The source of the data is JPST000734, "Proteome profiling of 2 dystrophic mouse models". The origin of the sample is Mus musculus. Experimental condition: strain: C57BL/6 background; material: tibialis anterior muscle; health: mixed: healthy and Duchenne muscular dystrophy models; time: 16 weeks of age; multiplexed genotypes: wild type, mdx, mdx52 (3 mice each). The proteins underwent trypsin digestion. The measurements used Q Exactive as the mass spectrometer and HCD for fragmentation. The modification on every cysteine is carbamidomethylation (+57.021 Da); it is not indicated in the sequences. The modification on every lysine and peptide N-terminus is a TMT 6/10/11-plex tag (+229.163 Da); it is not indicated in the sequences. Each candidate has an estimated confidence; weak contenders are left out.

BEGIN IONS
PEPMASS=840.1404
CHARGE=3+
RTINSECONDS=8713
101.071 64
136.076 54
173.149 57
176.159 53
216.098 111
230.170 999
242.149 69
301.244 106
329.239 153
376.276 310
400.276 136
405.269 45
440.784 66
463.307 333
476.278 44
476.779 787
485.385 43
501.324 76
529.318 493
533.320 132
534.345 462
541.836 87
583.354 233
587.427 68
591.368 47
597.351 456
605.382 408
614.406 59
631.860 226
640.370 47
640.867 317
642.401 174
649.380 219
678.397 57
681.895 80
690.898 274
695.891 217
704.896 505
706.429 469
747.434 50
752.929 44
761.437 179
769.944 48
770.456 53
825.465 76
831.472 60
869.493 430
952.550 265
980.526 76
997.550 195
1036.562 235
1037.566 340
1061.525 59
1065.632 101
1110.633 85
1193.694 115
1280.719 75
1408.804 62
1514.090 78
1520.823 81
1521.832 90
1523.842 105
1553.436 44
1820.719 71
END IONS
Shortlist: {"KSYDLQSQLQYTAASK": "99%"}
Mods: only the fixed ones
Formula: C104[13C]12H187N24[15N]3O34
Calculated monoisotopic mass: 2517.4047 Da
Intensity explained: 66%
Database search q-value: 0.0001
Protein match: Nebulin (Neb, A0A571BF58)
Residues: 5348-5363
Precursor neutral mass: 2517.399 Da
Order not fixed by the main ion series: S2-D4
Assignments: tag ion at 230.17, b4 2+ at 476.78, b8 2+ at 704.90, y5 at 706.43, y3 at 534.35, b6 2+ at 597.35, y6 at 869.49, y4 at 605.38, y2 at 463.31, b7 2+ at 640.87, y1 at 376.28, b4 at 952.55, b7-H2O 2+ at 631.86, b8-H2O 2+ at 695.89, y7 at 997.55, b9 2+ at 761.44, b5 2+ at 533.32, b6 at 1193.69, internal QS at 216.10, b5 at 1065.63, y8 at 1110.63, b10 2+ at 825.47, y7-NH3 at 980.53, b7 at 1280.72, internal LQ at 242.15, b1 at 587.43, immonium Q at 101.07, immonium Y at 136.08, b9-NH3 2+ at 752.93
Probable co-eluting peptide: VAEIPFNSTNK [z=2] - b2 at 400.28, b3 at 529.32, y3 at 591.37, b4 at 642.40, y4 at 678.40, y7 at 1036.56